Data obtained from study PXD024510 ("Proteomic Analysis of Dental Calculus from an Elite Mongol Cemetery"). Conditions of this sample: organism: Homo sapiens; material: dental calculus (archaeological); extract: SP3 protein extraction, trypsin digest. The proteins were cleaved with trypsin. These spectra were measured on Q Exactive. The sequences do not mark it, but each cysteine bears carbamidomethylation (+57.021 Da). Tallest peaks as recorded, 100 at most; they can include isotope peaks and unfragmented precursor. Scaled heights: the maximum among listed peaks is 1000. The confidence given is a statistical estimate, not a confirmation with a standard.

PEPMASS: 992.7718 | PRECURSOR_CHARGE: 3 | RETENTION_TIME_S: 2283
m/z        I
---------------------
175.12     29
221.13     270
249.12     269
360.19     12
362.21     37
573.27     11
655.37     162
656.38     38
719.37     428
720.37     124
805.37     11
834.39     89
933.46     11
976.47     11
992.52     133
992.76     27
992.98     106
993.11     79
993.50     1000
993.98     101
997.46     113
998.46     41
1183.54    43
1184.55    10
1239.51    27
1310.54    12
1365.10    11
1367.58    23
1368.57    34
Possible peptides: {"TFICSEKEEDAGPTNNWYDPAEM(ox)KK": "good, 90%"}
PTMs: oxidation on M23; Molecular formula: C128H190N32O46S2; Backbone bonds with an ion: 9 of 24; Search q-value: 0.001; Observed mass: 2975.294 Da; Stretches of unproven order: T1-F2, C4-D10, P13-N16, P20-K25
Interpreted peaks:
* 719.37 = y6
* 221.13 = a2
* 249.12 = b2
* 655.37 = y6-64
* 720.37 = y6 M+1
* 997.46 = y8
* 834.39 = y7
* 1183.54 = y9
* 998.46 = y8 M+1
* 656.38 = y6-64 M+1
* 362.21 = b3
* 1239.51 = b10
* 992.76 = p^3
* 1367.58 = b12
* 1310.54 = b11
* 360.19 = y6^2
* 573.27 = internal PAEM(ox)K
* 933.46 = y8-64
* 805.37 = y13^2
* 1184.55 = y9 M+1